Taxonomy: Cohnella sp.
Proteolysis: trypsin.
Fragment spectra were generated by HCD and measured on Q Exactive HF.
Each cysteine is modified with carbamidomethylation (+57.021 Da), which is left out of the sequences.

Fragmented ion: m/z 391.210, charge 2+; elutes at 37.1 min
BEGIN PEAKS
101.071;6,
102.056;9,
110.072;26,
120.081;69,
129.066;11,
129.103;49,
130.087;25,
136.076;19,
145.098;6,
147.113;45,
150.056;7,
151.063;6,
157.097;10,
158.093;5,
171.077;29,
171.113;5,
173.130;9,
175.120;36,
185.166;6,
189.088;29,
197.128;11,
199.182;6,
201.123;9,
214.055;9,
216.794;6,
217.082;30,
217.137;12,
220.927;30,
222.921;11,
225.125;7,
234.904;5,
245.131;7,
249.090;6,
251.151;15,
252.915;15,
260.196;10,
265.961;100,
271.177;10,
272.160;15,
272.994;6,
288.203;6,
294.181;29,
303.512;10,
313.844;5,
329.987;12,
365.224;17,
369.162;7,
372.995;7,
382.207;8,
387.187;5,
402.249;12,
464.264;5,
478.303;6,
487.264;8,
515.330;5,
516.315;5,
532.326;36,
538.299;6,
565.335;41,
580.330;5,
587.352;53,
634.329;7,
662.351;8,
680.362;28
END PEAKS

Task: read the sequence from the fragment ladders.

Precursor neutral mass is 780.405 Da (m/z 391.210, charge state 2+).

Start at 19.018 (water plus a proton) and follow the y series from the C-terminus:
y1 147.113: +128.095 = K
y2 294.181: +147.068 = F
y4 478.303: +184.122 = a mass that would fit A + L/I
y5 565.335: +87.032 = S
y6 680.362: +115.027 = D
Going from the last y ion to the whole peptide (MH+): 101.05 = T

Result: TDS[gap 184.122]FK, incomplete where a mass is shown.

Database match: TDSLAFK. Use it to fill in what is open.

LA accounts for the 184.122 gap (calc. 184.121).
Its calculated mass is 780.402 Da, and the precursor gives 780.405.

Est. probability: 99%
Ions assigned:
* 120.081 = imm F
* 129.103 = y1-H2O
* 147.113 = y1
* 565.335 = y5
* 217.082 = b2
* 189.088 = a2
* 294.181 = y2
* 680.362 = y6
* 130.087 = y1-NH3
* 272.160 = int SLA
* 662.351 = y6-H2O
* 382.207 = precursor-H2O 2+
* 478.303 = y4
* 387.187 = int DSLA